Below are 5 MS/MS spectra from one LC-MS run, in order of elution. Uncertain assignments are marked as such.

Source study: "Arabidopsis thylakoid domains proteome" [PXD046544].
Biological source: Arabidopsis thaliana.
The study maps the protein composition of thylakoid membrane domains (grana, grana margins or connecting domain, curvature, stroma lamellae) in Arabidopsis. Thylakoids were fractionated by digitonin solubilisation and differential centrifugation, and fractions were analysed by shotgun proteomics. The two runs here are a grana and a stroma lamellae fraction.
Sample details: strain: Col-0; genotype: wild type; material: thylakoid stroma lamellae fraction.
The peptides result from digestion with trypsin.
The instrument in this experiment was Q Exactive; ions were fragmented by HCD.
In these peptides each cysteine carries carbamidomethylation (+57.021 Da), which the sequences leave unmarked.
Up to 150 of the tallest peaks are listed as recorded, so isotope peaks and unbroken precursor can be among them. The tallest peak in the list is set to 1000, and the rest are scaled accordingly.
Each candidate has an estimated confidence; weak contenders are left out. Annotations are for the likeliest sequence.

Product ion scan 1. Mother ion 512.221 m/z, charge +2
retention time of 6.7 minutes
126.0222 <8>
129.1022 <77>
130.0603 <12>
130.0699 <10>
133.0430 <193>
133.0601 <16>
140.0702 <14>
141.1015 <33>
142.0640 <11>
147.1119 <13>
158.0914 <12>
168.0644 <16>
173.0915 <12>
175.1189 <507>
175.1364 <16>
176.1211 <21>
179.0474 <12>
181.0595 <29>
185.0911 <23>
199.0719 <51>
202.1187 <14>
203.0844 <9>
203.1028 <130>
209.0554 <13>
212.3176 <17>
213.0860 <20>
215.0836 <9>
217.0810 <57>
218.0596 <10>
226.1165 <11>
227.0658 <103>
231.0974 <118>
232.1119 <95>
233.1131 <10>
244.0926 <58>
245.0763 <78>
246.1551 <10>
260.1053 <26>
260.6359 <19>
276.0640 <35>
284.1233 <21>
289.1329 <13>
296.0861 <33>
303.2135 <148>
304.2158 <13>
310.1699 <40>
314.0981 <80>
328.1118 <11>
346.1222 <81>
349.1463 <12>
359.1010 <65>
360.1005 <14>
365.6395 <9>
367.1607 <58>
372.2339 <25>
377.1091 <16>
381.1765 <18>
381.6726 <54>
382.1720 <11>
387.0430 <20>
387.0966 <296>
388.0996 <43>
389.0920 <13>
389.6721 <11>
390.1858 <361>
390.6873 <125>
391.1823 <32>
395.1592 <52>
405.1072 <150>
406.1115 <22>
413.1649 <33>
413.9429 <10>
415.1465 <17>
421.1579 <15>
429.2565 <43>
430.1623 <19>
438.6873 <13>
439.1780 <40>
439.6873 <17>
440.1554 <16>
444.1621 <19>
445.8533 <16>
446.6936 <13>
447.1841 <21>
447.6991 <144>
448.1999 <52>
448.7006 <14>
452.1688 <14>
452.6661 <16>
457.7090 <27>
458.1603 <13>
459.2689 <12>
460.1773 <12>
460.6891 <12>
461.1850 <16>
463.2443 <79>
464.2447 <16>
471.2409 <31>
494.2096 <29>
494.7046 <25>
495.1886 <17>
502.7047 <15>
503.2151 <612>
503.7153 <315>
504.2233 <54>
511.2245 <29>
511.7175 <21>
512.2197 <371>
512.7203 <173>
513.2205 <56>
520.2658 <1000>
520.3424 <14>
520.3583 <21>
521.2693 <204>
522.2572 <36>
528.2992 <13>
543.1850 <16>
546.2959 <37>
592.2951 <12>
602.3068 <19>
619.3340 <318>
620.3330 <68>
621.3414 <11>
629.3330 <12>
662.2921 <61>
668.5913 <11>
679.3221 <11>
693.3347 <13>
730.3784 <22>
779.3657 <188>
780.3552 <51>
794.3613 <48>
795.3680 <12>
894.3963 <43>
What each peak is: 520.2658 (y4); 503.2151 (parent-H2O²⁺); 175.1189 (y1); 512.2197 (parent²⁺); 390.1858 (y6²⁺); 619.3340 (y5); 503.7153 (parent-H2O²⁺+i); 387.0966 (b3-H2O); 521.2693 (y4+i); 133.0430 (Imm-C(cam)); 779.3657 (y6); 512.7203 (parent²⁺+i); 405.1072 (b3); 303.2135 (y2); 447.6991 (y7²⁺); 390.6873 (y6²⁺+i); 227.0658 (b2-H2O); 232.1119 (int. CV-CO); 463.2443 (y3); 245.0763 (b2); 620.3330 (y5+i); 217.0810 (a2); 513.2205 (parent²⁺+2i); 381.6726 (y6-NH3²⁺); 448.1999 (y7²⁺+i); 388.0996 (b3-H2O+i); 894.3963 (y7); 310.1699 (y5²⁺); 276.0640 (int. DC); 260.1053 (int. CV); 406.1115 (b3+i); 176.1211 (y1+i); 260.6359 (y4²⁺); 602.3068 (y5-NH3); 377.1091 (a3); 543.1850 (b5-H2O); 464.2447 (y3+i); 448.7006 (y7²⁺+2i); 289.1329 (int. CK); 304.2158 (y2+i); 158.0914 (y1-NH3); 621.3414 (y5+2i); 382.1720 (y6-NH3²⁺+i); 218.0596 (int. GC); 233.1131 (int. CV-CO+i)
Call: EDCVGCKR, very strong, 99%
Modifications: only the fixed ones

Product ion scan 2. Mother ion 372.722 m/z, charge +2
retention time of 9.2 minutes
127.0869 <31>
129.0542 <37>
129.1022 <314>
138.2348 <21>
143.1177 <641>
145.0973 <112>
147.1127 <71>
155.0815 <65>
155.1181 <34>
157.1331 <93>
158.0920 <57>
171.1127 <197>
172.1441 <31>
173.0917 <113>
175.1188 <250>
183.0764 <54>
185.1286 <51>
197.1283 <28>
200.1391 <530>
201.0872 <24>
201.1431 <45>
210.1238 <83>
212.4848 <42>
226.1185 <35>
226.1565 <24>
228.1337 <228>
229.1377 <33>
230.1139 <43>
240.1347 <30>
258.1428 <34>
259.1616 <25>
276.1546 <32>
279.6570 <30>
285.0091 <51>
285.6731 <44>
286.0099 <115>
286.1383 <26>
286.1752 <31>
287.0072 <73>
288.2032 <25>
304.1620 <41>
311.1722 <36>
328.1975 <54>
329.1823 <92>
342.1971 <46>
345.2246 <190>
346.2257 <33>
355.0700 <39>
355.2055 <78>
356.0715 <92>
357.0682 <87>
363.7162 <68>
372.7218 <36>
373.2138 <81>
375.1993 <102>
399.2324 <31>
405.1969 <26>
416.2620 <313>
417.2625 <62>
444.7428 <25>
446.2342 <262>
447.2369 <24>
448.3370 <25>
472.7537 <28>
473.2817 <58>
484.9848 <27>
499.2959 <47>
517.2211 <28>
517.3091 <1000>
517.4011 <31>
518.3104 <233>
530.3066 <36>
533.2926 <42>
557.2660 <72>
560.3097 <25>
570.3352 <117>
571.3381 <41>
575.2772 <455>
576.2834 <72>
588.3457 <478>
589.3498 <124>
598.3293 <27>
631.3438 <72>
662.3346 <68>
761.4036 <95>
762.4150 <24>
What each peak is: 517.3091 (y5); 143.1177 (int. GL-CO); 200.1391 (a2); 588.3457 (y6); 129.1022 (a1); 416.2620 (y4); 175.1188 (y1); 518.3104 (y5+i); 228.1337 (b2); 171.1127 (int. GL); 345.2246 (y3); 589.3498 (y6+i); 173.0917 (int. AT); 145.0973 (int. AT-CO); 329.1823 (b3); 210.1238 (b2-H2O); 363.7162 (parent-H2O²⁺); 155.0815 (int. AT-H2O); 417.2625 (y4+i); 158.0920 (y1-NH3); 328.1975 (y3-NH3); 499.2959 (y5-H2O); 201.1431 (a2+i); 285.6731 (y6-H2O²⁺); 230.1139 (int. TAG); 372.7218 (parent²⁺); 311.1722 (b3-H2O); 229.1377 (b2+i); 346.2257 (y3+i); 399.2324 (y4-NH3); 286.1752 (y6-H2O²⁺+i); 288.2032 (y2); 259.1616 (y5²⁺)
Call: K[Formyl]ATAGLR, weak, 55% or [Formyl]-KATAGLR, very weak, 30%
The peaks do not settle the modification site.

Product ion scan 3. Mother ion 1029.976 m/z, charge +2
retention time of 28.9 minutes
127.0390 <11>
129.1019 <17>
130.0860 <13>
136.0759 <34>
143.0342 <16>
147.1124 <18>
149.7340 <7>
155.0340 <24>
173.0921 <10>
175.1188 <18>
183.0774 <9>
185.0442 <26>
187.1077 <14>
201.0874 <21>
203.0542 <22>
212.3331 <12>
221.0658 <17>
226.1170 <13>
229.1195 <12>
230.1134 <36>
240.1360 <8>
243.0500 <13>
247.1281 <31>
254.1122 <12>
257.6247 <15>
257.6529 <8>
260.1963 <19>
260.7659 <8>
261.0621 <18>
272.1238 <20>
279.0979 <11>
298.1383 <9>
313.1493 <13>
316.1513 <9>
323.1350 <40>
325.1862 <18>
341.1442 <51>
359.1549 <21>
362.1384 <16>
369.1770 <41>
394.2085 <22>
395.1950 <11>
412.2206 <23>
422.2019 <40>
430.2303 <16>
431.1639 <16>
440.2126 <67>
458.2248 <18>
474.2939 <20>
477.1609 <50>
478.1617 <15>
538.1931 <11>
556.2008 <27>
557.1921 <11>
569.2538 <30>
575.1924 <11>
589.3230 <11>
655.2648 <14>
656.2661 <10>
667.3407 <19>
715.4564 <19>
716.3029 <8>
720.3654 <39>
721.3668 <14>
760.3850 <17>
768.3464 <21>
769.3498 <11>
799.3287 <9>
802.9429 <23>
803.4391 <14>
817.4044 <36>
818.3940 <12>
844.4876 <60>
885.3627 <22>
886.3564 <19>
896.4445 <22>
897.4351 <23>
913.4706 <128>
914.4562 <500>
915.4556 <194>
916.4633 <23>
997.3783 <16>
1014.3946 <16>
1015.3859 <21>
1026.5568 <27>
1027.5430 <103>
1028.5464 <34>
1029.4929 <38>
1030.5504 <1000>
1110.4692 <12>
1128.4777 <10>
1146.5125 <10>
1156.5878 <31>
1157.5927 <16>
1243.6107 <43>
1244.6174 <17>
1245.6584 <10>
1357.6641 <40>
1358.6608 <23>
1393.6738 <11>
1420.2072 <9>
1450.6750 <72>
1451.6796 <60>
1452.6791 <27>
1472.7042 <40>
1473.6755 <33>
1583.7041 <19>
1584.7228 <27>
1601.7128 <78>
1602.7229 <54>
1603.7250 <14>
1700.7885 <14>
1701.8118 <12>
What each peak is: 914.4562 (y9); 915.4556 (y9+i); 1027.5430 (y10); 1601.7128 (y15); 440.2126 (b5-H2O); 1602.7229 (y15+i); 341.1442 (b4-H2O); 1243.6107 (y12); 1357.6641 (y13); 1472.7042 (y14); 817.4044 (y8); 230.1134 (int. AAS); 1028.5464 (y10+i); 1156.5878 (y11); 569.2538 (b6-H2O); 1584.7228 (y15-NH3); 556.2008 (int. PGGNN[Deamidated]D); 916.4633 (y9+2i); 1358.6608 (y13+i); 897.4351 (y9-NH3); 885.3627 (b9-H2O); 896.4445 (y9-H2O); 201.0874 (b2); 359.1549 (b4); 1015.3859 (b10-NH3); 272.1238 (b3); 474.2939 (y4); 260.1963 (y2); 1583.7041 (y15-H2O); 458.2248 (b5); 147.1124 (y1); 325.1862 (int. LPGG); 760.3850 (y7); 129.1019 (y1-H2O); 1244.6174 (y12+i); 1157.5927 (y11+i); 1014.3946 (b10-H2O); 430.2303 (a5); 1700.7885 (y16); 187.1077 (int. SV); 1603.7250 (y15+2i); 130.0860 (y1-NH3); 254.1122 (b3-H2O); 229.1195 (int. VE); 589.3230 (y5); 173.0921 (a2); 1128.4777 (b11-NH3); 316.1513 (int. SVE); 183.0774 (b2-H2O); 298.1383 (int. SVE-H2O)
Call: EAASVEDNSELPGGNN[Deamidated]DVLK, strong, 90% or EAASVEDNSELPGGN[Deamidated]NDVLK, very weak, 10%
The peaks do not settle the modification site.
Modifications: deamidation on N16

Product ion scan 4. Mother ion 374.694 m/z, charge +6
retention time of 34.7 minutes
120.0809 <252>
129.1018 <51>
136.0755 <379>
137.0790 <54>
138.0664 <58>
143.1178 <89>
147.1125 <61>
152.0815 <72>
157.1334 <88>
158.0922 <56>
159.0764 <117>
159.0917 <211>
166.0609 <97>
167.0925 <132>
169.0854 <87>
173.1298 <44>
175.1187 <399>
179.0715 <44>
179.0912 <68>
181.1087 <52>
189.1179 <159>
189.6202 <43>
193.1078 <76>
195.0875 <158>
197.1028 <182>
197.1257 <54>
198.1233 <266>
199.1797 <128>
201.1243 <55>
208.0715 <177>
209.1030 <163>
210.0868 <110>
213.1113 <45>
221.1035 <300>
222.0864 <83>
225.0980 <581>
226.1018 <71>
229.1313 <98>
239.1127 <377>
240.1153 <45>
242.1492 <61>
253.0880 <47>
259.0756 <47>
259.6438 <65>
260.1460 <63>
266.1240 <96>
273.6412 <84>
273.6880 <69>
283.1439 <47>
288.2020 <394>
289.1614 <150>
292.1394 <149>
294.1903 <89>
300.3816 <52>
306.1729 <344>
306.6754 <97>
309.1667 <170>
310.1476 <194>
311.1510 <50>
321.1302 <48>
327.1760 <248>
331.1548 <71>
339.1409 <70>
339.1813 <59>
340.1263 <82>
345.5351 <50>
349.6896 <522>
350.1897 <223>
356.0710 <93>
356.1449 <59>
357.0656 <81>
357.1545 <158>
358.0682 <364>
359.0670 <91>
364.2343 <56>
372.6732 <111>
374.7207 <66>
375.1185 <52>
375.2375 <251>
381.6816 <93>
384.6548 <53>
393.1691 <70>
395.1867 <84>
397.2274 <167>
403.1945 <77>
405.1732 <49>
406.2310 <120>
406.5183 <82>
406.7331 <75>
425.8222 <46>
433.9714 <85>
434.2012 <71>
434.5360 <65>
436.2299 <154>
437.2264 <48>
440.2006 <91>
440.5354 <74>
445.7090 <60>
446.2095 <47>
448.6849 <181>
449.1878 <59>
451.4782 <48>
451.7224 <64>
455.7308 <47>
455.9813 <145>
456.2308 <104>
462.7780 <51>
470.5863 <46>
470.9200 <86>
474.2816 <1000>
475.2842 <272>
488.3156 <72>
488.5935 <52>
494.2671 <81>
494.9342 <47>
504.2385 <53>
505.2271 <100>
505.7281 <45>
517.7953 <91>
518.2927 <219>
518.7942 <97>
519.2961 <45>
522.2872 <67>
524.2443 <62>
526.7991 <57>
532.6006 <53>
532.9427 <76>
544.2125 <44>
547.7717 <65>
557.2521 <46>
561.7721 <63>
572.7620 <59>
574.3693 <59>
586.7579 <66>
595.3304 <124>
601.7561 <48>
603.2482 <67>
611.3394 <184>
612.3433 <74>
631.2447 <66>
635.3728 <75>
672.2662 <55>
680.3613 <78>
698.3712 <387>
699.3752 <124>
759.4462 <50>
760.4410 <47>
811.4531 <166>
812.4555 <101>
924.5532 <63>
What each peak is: 474.2816 (y3); 225.0980 (int. SH); 349.6896 (y5²⁺); 175.1187 (y1); 288.2020 (y2); 698.3712 (y5); 136.0755 (Imm-Y); 239.1127 (b2); 306.1729 (y4²⁺); 221.1035 (b2-H2O); 475.2842 (y3+i); 350.1897 (y5²⁺+i); 518.2927 (y8-NH3²⁺); 159.0917 (Imm-W); 310.1476 (b3); 611.3394 (y4); 197.1028 (int. SH-CO); 397.2274 (y9³⁺); 811.4531 (y6); 209.1030 (int. HA); 292.1394 (b3-H2O); 595.3304 (y9²⁺); 699.3752 (y5+i); 406.2310 (y6²⁺); 372.6732 (b7-H2O²⁺); 812.4555 (y6+i); 229.1313 (y3-NH3²⁺); 518.7942 (y8-NH3²⁺+i); 306.6754 (y4²⁺+i); 266.1240 (int. HQ); 381.6816 (b7²⁺); 517.7953 (y8-H2O²⁺); 440.2006 (b12³⁺); 470.9200 (y11³⁺+i); 340.1263 (int. SHD); 494.2671 (y12³⁺); 680.3613 (y5-H2O); 406.7331 (y6²⁺+i); 612.3433 (y4+i); 440.5354 (b12³⁺+i); 226.1018 (int. SH+i); 586.7579 (b11-H2O²⁺); 242.1492 (int. QL); 445.7090 (b9²⁺); 526.7991 (y8²⁺); 158.0922 (y1-NH3); 201.1243 (int. IS); 137.0790 (Imm-Y+i); 532.6006 (y13³⁺); 181.1087 (int. HA-CO); 462.7780 (y7²⁺); 311.1510 (b3+i); 437.2264 (int. HWL); 446.2095 (b9²⁺+i); 470.5863 (y11³⁺); 240.1153 (b2+i); 519.2961 (y8-NH3²⁺+2i); 173.1298 (int. IS-CO)
Call: THAISHDAGYHQLISHWLR via the M+1 peak, very strong, 99%
Modifications: none

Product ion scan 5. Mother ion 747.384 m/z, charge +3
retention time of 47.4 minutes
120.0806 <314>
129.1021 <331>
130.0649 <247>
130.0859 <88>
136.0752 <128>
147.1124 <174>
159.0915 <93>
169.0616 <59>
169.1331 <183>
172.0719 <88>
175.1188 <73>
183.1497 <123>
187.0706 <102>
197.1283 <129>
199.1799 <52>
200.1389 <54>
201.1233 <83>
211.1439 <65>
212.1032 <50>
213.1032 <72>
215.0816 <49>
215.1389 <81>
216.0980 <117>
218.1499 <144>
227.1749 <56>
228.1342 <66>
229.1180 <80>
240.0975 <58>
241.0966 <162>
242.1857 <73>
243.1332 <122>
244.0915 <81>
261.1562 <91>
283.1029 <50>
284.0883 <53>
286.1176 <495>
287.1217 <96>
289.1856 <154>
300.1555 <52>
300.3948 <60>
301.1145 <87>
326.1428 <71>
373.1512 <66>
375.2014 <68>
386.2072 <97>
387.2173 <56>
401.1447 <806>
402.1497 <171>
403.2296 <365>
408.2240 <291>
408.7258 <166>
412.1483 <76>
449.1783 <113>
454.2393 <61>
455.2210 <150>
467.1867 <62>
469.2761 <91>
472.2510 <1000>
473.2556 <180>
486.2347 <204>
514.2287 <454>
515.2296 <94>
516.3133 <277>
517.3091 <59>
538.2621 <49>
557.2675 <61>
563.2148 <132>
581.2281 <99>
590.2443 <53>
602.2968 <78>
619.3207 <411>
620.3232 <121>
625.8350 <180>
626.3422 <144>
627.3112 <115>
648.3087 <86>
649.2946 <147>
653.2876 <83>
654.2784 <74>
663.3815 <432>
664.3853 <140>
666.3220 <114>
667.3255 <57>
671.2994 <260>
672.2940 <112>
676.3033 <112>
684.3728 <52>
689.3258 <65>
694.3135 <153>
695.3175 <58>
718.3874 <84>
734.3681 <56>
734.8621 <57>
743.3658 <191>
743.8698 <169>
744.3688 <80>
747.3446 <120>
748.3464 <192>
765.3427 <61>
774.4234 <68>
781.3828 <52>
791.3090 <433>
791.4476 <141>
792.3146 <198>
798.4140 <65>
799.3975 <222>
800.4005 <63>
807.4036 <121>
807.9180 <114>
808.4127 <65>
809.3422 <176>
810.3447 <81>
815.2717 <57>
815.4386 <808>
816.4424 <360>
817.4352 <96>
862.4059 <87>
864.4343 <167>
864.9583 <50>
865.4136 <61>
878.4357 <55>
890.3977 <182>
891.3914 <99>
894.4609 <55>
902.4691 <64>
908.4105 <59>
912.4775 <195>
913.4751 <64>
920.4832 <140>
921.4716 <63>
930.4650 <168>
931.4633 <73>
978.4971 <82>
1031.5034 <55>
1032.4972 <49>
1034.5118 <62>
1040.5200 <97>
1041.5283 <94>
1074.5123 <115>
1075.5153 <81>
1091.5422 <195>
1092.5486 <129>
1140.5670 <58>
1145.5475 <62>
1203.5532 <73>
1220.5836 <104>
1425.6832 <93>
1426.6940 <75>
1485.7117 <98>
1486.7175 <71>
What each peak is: 472.2510 (y4); 815.4386 (y7); 401.1447 (b3); 286.1176 (b2); 514.2287 (b4); 619.3207 (y5); 816.4424 (y7+i); 129.1021 (y1-H2O); 120.0806 (Imm-F); 408.2240 (y7²⁺); 486.2347 (a4); 743.3658 (y14²⁺); 169.1331 (int. PV-CO); 473.2556 (y4+i); 147.1124 (y1); 402.1497 (b3+i); 743.8698 (y14²⁺+i); 930.4650 (y8); 408.7258 (y7²⁺+i); 455.2210 (y4-NH3); 920.4832 (y17²⁺); 197.1283 (int. PV); 620.3232 (y5+i); 807.4036 (y15²⁺); 216.0980 (int. NT); 627.3112 (b5); 666.3220 (y12²⁺); 187.0706 (int. AD); 1485.7117 (y14); 287.1217 (b2+i); 515.2296 (b4+i); 1425.6832 (b13); 159.0915 (Imm-W); 261.1562 (y2); 130.0859 (y1-NH3); 718.3874 (y6); 201.1233 (int. DI-CO); 978.4971 (b9-H2O); 744.3688 (y14²⁺+2i); 229.1180 (int. DI); 602.2968 (y5-NH3); 1426.6940 (b13+i); 242.1857 (int. IK); 931.4633 (y8+i); 1486.7175 (y14+i); 326.1428 (int. PNN); 375.2014 (y3); 373.1512 (a3); 798.4140 (y7-NH3); 1145.5475 (y10); 454.2393 (y4-H2O); 734.8621 (y14-NH3²⁺); 734.3681 (y14-H2O²⁺); 227.1749 (int. II); 1031.5034 (y9); 300.1555 (int. ADI); 199.1799 (int. II-CO); 212.1032 (int. PN); 215.0816 (b1)
Call: [Formyl]-WADIIKPGSVNTDPVFPNNK, strong, 90%
Modifications: formylation on the N-terminus